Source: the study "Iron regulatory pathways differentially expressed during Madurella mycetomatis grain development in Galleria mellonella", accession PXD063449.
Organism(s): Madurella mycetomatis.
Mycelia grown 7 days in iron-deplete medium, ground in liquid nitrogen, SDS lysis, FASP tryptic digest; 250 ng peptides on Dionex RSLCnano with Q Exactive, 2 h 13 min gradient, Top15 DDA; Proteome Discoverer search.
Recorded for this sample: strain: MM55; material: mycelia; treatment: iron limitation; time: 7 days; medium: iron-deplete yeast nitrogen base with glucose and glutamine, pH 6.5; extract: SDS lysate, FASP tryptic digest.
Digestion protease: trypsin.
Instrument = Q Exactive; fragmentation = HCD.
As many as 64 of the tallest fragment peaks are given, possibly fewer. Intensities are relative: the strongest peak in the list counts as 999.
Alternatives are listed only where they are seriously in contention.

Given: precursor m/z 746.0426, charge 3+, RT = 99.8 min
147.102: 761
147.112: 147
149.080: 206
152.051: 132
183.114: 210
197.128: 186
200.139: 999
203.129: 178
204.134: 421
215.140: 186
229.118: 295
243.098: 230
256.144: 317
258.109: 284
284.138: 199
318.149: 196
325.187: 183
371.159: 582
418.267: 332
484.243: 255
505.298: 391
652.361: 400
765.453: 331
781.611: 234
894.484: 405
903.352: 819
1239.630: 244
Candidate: NLPWSTSNDDLVELFSTIGK
Reliability: 90%
PTMs: none | Chemical formula: C100H154N24O34 | Monoisotopic mass: 2235.1059 Da | Share of listed intensity explained: 40% | Protein: Single-strand telomeric DNA-binding protein GBP2 (MMYC01_204957, A0A175W484) | Location: 333-352 | Species: Madurella mycetomatis | Precursor neutral mass: 2235.106 Da | Order not fixed by the main ion series: N1-P3, W4-V12, T17-I18
Peaks accounted for:
147.102: 761 (?)
147.112: 147 (y1)
149.080: 206 (?)
152.051: 132 (?)
183.114: 210 (?)
197.128: 186 (?)
200.139: 999 (a2)
203.129: 178 (?)
204.134: 421 (y2)
215.140: 186 (?)
229.118: 295 (?)
243.098: 230 (?)
256.144: 317 (?)
258.109: 284 (?)
284.138: 199 (?)
318.149: 196 (?)
325.187: 183 (b3)
371.159: 582 (?)
418.267: 332 (y4)
484.243: 255 (?)
505.298: 391 (y5)
652.361: 400 (y6)
765.453: 331 (y7)
781.611: 234 (?)
894.484: 405 (y8)
903.352: 819 (?)
1239.630: 244 (?)